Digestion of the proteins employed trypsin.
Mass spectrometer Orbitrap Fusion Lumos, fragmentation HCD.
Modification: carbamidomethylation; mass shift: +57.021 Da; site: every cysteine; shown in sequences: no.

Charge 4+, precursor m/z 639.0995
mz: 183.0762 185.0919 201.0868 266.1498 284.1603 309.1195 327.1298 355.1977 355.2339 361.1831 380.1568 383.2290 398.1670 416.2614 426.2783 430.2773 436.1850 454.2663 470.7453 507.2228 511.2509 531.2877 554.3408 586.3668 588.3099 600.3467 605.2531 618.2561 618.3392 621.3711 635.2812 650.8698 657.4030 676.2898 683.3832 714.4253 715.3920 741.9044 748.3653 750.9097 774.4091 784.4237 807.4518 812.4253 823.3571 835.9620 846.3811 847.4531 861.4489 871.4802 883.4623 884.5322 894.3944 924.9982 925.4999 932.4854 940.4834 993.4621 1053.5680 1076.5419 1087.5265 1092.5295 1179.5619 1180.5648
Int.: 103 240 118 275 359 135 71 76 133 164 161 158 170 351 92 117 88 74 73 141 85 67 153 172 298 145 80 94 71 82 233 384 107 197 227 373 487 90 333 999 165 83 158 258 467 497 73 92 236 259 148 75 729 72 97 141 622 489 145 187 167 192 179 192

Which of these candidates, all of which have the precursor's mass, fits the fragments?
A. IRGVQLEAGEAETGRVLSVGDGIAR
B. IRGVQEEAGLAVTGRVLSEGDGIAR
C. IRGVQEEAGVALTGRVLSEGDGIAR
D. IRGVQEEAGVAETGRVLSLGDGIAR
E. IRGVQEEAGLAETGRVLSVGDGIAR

Answer: E

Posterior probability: 99%
Annotated peaks: 183.0762 [internal-EA-H2O]; 201.0868 [internal-EA]; 266.1498 [y5^2]; 416.2614 [y4]; 426.2783 [b4]; 470.7453 [b9^2]; 531.2877 [y5]; 554.3408 [b5]; 588.3099 [y6]; 600.3467 [y12^2]; 650.8698 [y13^2]; 683.3832 [b6]; 715.3920 [y14^2]; 741.9044 [y15-H2O^2]; 750.9097 [y15^2]; 774.4091 [y8]; 807.4518 [y16^2]; 812.4253 [b7]; 835.9620 [y17^2]; 871.4802 [y18^2]; 883.4623 [b8]; 924.9982 [b18-H2O^2]; 925.4999 [b18-NH3^2]; 940.4834 [b9]; 1053.5680 [b10]